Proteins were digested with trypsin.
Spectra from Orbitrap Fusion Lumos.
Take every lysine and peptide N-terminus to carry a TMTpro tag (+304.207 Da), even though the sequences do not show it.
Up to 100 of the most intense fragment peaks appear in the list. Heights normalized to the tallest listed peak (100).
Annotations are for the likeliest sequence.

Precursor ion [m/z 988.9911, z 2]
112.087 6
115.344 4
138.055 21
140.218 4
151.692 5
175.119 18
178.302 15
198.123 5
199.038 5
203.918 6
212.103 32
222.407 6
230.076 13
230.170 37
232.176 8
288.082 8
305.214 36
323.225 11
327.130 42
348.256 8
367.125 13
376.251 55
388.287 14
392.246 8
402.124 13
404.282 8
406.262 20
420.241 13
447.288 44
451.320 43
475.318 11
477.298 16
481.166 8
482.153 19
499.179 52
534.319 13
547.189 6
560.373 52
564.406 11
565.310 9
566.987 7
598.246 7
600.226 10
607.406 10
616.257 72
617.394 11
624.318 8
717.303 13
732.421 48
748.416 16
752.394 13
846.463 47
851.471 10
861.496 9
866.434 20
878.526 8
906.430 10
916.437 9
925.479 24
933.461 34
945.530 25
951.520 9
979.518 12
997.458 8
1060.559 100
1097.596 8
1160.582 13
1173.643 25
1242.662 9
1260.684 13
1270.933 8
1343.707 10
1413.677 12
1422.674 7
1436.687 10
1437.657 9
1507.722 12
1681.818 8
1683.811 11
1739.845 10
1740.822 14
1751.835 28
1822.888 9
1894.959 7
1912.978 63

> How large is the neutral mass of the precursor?
The m/z less the proton mass (1.00728), all multiplied by 2, is 1975.968 Da.

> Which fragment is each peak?
internal-DGD 288.082
tag ion 305.214
internal-PND 327.130
a1 348.256
b1 376.251
internal-NDGD 402.124
b2 447.288
internal-PNDGD 499.179
b3 560.373
y6-H2O 598.246
y6 616.257
b4 617.394
y7 717.303
b5 732.421
b6 846.463
b7 945.530
b8 1060.559
b9 1173.643
b10-H2O 1242.662
b10 1260.684
b11-H2O 1343.707

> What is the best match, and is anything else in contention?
{"AALGDNVDISTPNDGDV": 0.99}

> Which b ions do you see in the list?
b1, b2, b3, b4, b5, b6, b7, b8, b9 and b10.

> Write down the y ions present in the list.
y6 and y7.

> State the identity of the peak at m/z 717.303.
m/z 717.303 is identified as y7, representing the last 7 residues (TPNDGDV), charge 1+.

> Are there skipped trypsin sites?
No missed cleavages.